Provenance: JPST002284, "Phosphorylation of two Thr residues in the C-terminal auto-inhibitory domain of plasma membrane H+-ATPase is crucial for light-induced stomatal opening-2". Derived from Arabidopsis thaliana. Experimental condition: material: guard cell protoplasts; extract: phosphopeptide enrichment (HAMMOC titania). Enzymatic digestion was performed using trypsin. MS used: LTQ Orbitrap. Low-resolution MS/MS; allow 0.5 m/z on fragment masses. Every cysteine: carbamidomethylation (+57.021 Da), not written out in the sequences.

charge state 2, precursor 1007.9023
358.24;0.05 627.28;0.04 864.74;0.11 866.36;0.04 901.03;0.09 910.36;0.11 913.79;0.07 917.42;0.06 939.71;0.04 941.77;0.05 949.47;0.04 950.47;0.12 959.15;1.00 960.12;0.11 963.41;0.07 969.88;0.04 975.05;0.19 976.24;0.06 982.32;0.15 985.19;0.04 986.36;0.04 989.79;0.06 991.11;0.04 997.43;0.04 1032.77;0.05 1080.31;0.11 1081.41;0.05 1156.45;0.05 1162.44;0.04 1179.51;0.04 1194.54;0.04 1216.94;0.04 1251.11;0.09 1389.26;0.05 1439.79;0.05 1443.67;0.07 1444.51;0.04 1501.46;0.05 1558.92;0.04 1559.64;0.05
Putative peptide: TSVAGCFLVS[+79.9663]DNLDGGS[+79.9663]R
Confidence: almost certain, 99%
Formula: C76H125N23O35P2S
Calculated mass: 2013.7904 Da
Mass error: -0.2 ppm
Cleavages seen: 5 of 17
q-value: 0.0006
Order taken from the database: T1-V3, A4-C6, F7-L8, S10-D14, G15-R18
Annotation: 358.24 y4-98, 864.74 y15^2, 917.42 b9-18, 959.15 p-98^2, 982.32 y9-98, 1080.31 y9, 1162.44 y10-17, 1179.51 y10, 1194.54 y11-98, 1439.79 y12, 1558.92 y14-98, 1559.64 b14